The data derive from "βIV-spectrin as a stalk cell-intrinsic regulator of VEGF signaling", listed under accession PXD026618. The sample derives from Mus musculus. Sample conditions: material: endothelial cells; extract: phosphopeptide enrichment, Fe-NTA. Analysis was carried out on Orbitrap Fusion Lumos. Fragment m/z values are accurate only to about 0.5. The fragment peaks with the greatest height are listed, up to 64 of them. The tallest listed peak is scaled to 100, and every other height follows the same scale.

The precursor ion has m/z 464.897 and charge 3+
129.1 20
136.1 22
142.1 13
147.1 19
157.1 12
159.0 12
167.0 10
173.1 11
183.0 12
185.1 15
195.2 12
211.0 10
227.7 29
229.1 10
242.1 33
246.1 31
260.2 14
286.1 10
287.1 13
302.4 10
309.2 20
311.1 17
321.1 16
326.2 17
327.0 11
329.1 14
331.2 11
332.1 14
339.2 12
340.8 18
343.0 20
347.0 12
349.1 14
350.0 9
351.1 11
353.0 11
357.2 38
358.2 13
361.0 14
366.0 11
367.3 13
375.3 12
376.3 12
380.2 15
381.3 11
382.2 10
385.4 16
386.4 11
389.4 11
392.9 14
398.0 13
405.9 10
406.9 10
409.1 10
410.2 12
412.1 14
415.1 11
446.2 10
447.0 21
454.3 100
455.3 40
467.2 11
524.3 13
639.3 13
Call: KLS[Phospho]VGGDSDPPLK (possible, 50%); or KLSVGGDS[Phospho]DPPLK (possible, 45%)
Species: Mus musculus; Measured neutral mass: 1391.669 Da
What each peak is, assuming the first:
454.3 → y4
455.3 → y4 isotope
357.2 → y3
242.1 → b2
147.1 → y1
311.1 → b3-H3PO4
260.2 → y2
524.3 → b6-H3PO4
639.3 → b7-H3PO4 or y6-NH3
358.2 → y3 isotope
410.2 → b4-H3PO4
339.2 → y3-H2O
467.2 → b5-H3PO4
409.1 → b3